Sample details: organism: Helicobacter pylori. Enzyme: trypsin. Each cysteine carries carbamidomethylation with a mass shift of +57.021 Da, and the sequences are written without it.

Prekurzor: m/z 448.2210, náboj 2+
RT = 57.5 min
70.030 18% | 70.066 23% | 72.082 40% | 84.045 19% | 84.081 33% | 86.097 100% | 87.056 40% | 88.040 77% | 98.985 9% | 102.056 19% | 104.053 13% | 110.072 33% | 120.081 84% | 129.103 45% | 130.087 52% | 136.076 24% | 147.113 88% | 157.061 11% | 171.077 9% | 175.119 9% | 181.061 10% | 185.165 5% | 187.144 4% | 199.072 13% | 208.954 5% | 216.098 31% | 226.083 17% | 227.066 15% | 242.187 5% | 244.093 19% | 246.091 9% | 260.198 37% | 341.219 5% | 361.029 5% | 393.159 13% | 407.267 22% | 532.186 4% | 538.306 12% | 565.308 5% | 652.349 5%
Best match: NENMFLK
Match confidence: almost certain, 99%
Could also be: none close
Modifications: none | Stretches of unproven order: N1-E2
Marked peaks:
y_1+	147.113
y_2+	260.198
y_3+	407.267
y_4+	538.306
y_5+	652.349
b_2+	244.093
y_1-H2O+	129.103
y_1-NH3+	130.087
y_2-H2O+	242.187
b_2-H2O+	226.083
b_2-NH3+	227.066
a_1+	87.056
a_2+	216.098
internal NM	246.091
internal NMF	393.159
immonium E-H2O	84.045
immonium K-NH3	84.081
immonium L/I	86.097
immonium E	102.056
immonium M	104.053
immonium F	120.081